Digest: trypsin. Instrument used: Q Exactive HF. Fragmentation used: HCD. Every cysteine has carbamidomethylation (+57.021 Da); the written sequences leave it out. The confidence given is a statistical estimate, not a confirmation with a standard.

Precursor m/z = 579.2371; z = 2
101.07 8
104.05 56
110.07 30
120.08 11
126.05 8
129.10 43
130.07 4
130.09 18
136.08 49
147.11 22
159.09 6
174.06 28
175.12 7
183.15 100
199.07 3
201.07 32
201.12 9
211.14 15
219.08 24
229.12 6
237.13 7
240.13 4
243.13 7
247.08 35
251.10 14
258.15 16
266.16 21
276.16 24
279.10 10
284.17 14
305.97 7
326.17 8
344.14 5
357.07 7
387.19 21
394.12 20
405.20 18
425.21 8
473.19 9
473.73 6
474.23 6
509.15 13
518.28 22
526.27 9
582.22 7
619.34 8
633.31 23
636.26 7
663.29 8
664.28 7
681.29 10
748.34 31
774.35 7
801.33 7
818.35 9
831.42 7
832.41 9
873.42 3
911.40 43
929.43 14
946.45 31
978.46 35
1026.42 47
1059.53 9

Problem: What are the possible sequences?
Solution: MDYDDLEEK
Posterior probability: 0.99
Other possibilities: none

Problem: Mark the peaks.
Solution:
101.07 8 n/a
104.05 56 imm. M
110.07 30 n/a
120.08 11 n/a
126.05 8 n/a
129.10 43 y1-H2O+
130.07 4 n/a
130.09 18 y1-NH3+
136.08 49 imm. Y
147.11 22 y1+
159.09 6 n/a
174.06 28 n/a
175.12 7 n/a
183.15 100 n/a
199.07 3 n/a
201.07 32 n/a
201.12 9 internal-DL-CO
211.14 15 n/a
219.08 24 a2+
229.12 6 internal-DL
237.13 7 n/a
240.13 4 n/a
243.13 7 internal-LE
247.08 35 b2+
251.10 14 internal-DY-CO
258.15 16 y2-H2O+
266.16 21 n/a
276.16 24 y2+
279.10 10 internal-DY
284.17 14 n/a
305.97 7 n/a
326.17 8 n/a
344.14 5 internal-DDL
357.07 7 n/a
387.19 21 y3-H2O+
394.12 20 internal-DYD
405.20 18 y3+
425.21 8 n/a
473.19 9 internal-DDLE
473.73 6 n/a
474.23 6 n/a
509.15 13 internal-DYDD
518.28 22 y4+
526.27 9 n/a
582.22 7 n/a
619.34 8 n/a
633.31 23 y5+
636.26 7 n/a
663.29 8 n/a
664.28 7 n/a
681.29 10 n/a
748.34 31 y6+
774.35 7 n/a
801.33 7 n/a
818.35 9 n/a
831.42 7 n/a
832.41 9 n/a
873.42 3 n/a
911.40 43 y7+
929.43 14 n/a
946.45 31 n/a
978.46 35 n/a
1026.42 47 y8+
1059.53 9 n/a

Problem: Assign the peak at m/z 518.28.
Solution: The ion y4+ accounts for m/z 518.28: the last 4 residues (LEEK), charge 1+.

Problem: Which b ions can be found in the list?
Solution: b2.